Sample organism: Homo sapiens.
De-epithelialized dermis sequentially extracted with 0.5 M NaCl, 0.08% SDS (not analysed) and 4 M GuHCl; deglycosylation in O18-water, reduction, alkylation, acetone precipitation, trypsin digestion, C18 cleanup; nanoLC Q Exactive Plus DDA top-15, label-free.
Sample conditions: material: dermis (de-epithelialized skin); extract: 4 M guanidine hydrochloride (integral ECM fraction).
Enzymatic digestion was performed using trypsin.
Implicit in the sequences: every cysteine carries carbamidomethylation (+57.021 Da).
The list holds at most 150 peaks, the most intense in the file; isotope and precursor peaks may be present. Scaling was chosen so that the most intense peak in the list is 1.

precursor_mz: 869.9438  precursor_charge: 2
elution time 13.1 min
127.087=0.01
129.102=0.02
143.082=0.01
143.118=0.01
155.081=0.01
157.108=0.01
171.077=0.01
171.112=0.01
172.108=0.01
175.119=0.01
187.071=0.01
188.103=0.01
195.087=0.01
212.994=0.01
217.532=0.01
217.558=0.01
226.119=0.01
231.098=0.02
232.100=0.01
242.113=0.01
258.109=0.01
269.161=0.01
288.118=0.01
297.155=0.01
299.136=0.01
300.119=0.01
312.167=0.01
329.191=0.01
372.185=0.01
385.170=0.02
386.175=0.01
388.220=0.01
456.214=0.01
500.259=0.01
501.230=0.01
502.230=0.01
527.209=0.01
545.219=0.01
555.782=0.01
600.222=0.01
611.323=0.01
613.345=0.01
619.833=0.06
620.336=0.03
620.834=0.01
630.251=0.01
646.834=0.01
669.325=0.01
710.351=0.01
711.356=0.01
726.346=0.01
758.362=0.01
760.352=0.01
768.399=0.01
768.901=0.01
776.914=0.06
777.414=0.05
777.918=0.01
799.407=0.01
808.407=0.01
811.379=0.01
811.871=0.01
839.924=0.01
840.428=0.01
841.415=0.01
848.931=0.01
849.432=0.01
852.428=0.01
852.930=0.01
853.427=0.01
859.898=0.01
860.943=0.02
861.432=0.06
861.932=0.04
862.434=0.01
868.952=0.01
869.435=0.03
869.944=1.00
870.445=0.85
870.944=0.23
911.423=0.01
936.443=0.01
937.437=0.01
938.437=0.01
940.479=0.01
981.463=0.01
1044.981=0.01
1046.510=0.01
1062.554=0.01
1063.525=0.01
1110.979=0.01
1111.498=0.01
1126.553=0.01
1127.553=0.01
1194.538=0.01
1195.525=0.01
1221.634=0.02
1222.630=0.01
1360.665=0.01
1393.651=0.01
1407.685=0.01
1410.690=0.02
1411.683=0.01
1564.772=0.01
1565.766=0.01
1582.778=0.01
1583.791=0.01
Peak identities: 175.119: y1 +R; 329.191: y3 +PG; 500.259: y5 +GN; 613.345: y6 +I; 799.407: y8 +GE; 619.833: y12++; 776.914: y15++ +KGE; 187.071: b2 +GE; 372.185: b4 +KG; 501.230: b5 +E; 940.479: b9; 1126.553: b11 +GE; 1410.690: b14 +IGN; 1564.772: b16 +PG; 157.108: y1-H2O; 312.167: y3-NH3; 1407.685: y14-NH3; 768.399: y15-NH3++; 297.155: b3-H2O; 1221.634: b12-H2O; 611.323: b12-H2O++; 1393.651: b14-NH3; 860.943: precursor-H2O++; 861.432: precursor-NH3++; 869.944: precursor++; 127.087: int. PG-CO; 143.082: int. P(+15.99)G-CO; 143.118: int. GL-CO; 155.081: int. PG; 171.077: int. P(+15.99)G; 171.112: int. GL; 300.119: int. GEP(+15.99); 502.230: b5 13C; 620.336: y12++ 13C; 620.834: y12++ 13C2; 768.901: y15-NH3++ 13C; 777.414: y15++ 13C; 777.918: y15++ 13C2; 861.932: precursor-NH3++ 13C; 862.434: precursor-NH3++ 13C2; 870.445: precursor++ 13C; 870.944: precursor++ 13C2; 1127.553: b11 13C; 1222.630: b12-H2O 13C; 1411.683: b14 13C; 1565.766: b16 13C
Proposed sequence: GEKGEP(+15.99)GLRGEIGNPGR
Est. probability: 70%